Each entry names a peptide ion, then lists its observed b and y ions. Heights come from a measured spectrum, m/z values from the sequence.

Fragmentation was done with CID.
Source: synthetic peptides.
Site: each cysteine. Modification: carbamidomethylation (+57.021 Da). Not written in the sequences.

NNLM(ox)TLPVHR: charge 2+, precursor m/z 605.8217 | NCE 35
508.299 1.00 = y(4) / 869.466 0.35 = y(7) / 722.431 0.31 = y(6) / 491.779 0.24 = y(8)^2 / 342.177 0.15 = b(3)
621.383 0.15 = y(5) / 703.344 0.12 = b(6) / 1036.524 0.10 = b(9) / 982.550 0.09 = y(8) / 312.178 0.08 = y(2)
548.800 0.08 = y(9)^2 / 489.213 0.08 = b(4) / 229.093 0.08 = b(2) / 590.260 0.06 = b(5) / 411.246 0.03 = y(3)
435.237 0.02 = y(7)^2 / 175.119 0.02 = y(1) / 899.466 0.02 = b(8) / 800.397 0.01 = b(7) / 518.766 0.01 = b(9)^2
311.195 0.01 = y(5)^2 / 361.719 0.01 = y(6)^2 / 1096.593 0.01 = y(9)

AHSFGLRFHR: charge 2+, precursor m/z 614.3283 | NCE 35
1053.538 1.00 = b(9) / 510.280 0.25 = y(8)^2 / 459.246 0.21 = y(3) / 209.103 0.21 = b(2) / 769.410 0.20 = b(7)
578.810 0.17 = y(9)^2 / 916.479 0.14 = b(8) / 527.273 0.13 = b(9)^2 / 175.119 0.10 = y(1) / 296.135 0.08 = b(3)
1019.553 0.07 = y(8) / 785.453 0.06 = y(6) / 466.764 0.06 = y(7)^2 / 312.178 0.06 = y(2) / 500.225 0.04 = b(5)
385.209 0.04 = b(7)^2 / 932.521 0.03 = y(7) / 728.431 0.03 = y(5) / 443.204 0.02 = b(4) / 393.230 0.01 = y(6)^2
307.158 0.01 = b(6)^2

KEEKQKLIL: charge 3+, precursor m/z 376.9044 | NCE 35
499.306 1.00 = b(8)^2 / 132.102 0.33 = y(1) / 500.806 0.17 = y(8)^2 / 436.284 0.13 = y(7)^2 / 442.764 0.12 = b(7)^2
486.365 0.12 = y(4) / 307.715 0.08 = y(5)^2 / 515.282 0.07 = b(4) / 245.186 0.05 = y(2) / 322.174 0.04 = b(5)^2
387.187 0.04 = b(3) / 614.424 0.04 = y(5) / 258.145 0.03 = b(2) / 386.222 0.02 = b(6)^2 / 643.341 0.01 = b(5)
771.436 0.01 = b(6) / 358.270 0.01 = y(3) / 871.561 0.01 = y(7) / 742.519 0.01 = y(6) / 884.520 0.01 = b(7)
194.097 0.01 = b(3)^2

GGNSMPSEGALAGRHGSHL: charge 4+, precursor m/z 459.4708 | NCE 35
507.253 1.00 = y(15)^3 / 431.222 0.80 = y(13)^3 / 694.855 0.46 = y(14)^2 / 568.594 0.43 = b(18)^3 / 574.278 0.38 = y(17)^3
536.263 0.37 = y(16)^3 / 538.291 0.30 = y(11)^2 / 417.720 0.27 = y(8)^2 / 474.262 0.24 = y(9)^2 / 463.573 0.22 = y(14)^3
447.166 0.20 = b(5) / 602.813 0.19 = y(12)^2 / 316.125 0.16 = b(4) / 316.510 0.16 = y(9)^3 / 646.329 0.15 = y(13)^2
382.202 0.14 = y(7)^2 / 359.197 0.13 = y(11)^3 / 402.211 0.09 = y(12)^3 / 509.781 0.07 = y(10)^2 / 593.285 0.04 = y(18)^3
229.093 0.04 = b(3) / 760.293 0.04 = b(8) / 760.375 0.04 = y(15)^2 / 413.214 0.04 = y(4) / 544.218 0.03 = b(6)
340.190 0.03 = y(10)^3 / 474.890 0.03 = b(15)^3 / 550.273 0.02 = y(5) / 353.691 0.01 = y(6)^2 / 278.816 0.01 = y(8)^3
763.396 0.01 = y(7) / 269.161 0.01 = y(2) / 184.096 0.01 = y(5)^3 / 522.907 0.01 = b(17)^3 / 255.137 0.01 = y(7)^3
834.433 0.01 = y(8) / 817.315 0.01 = b(9) / 888.352 0.01 = b(10) / 356.193 0.01 = y(3) / 947.517 0.01 = y(9)
706.374 0.01 = y(6) / 493.897 0.01 = b(16)^3 / 236.130 0.01 = y(6)^3 / 132.102 0.01 = y(1) / 803.891 0.01 = y(16)^2
207.111 0.01 = y(4)^2 / 889.424 0.01 = y(18)^2 / 852.387 0.01 = b(18)^2 / 740.341 0.01 = b(16)^2

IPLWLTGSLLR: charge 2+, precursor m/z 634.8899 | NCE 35
578.348 1.00 = y(10)^2 / 759.472 0.77 = y(7) / 646.388 0.68 = y(6) / 945.552 0.57 = y(8) / 545.341 0.39 = y(5)
510.307 0.35 = b(4) / 1058.636 0.26 = y(9) / 623.392 0.14 = b(5) / 211.144 0.11 = b(2) / 324.228 0.09 = b(3)
488.319 0.08 = y(4) / 1155.688 0.05 = y(10) / 724.439 0.05 = b(6) / 401.287 0.04 = y(3) / 288.203 0.03 = y(2)
981.577 0.03 = b(9) / 529.821 0.03 = y(9)^2 / 781.461 0.02 = b(7) / 1094.661 0.02 = b(10) / 473.279 0.02 = y(8)^2
868.493 0.01 = b(8) / 273.174 0.01 = y(5)^2 / 380.240 0.01 = y(7)^2

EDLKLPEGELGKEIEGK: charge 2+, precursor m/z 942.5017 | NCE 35
1285.663 1.00 = y(12) / 820.467 0.76 = y(15)^2 / 599.340 0.19 = b(5) / 1398.747 0.18 = y(13) / 1059.568 0.11 = y(10)
763.925 0.08 = y(14)^2 / 869.449 0.08 = b(16)^2 / 699.877 0.07 = y(13)^2 / 873.504 0.06 = y(8) / 486.256 0.06 = b(4)
840.938 0.06 = b(15)^2 / 760.420 0.06 = y(7) / 643.335 0.04 = y(12)^2 / 1551.826 0.04 = b(14) / 877.980 0.04 = y(16)^2
825.435 0.04 = b(7) / 575.304 0.03 = y(5) / 1309.700 0.03 = b(12) / 1680.869 0.03 = b(15) / 358.161 0.03 = b(3)
446.261 0.03 = y(4) / 1188.611 0.02 = y(11) / 1011.499 0.02 = b(9) / 1002.547 0.02 = y(9) / 776.417 0.02 = b(14)^2
703.398 0.02 = y(6) / 1438.742 0.02 = b(13) / 1124.583 0.02 = b(10) / 333.177 0.01 = y(3) / 1526.842 0.01 = y(14)
696.393 0.01 = b(6) / 882.457 0.01 = b(8) / 655.354 0.01 = b(12)^2 / 1181.605 0.01 = b(11) / 591.306 0.01 = b(11)^2
1737.891 0.01 = b(16) / 437.256 0.01 = y(8)^2 / 1754.953 0.01 = y(16) / 1639.927 0.01 = y(15)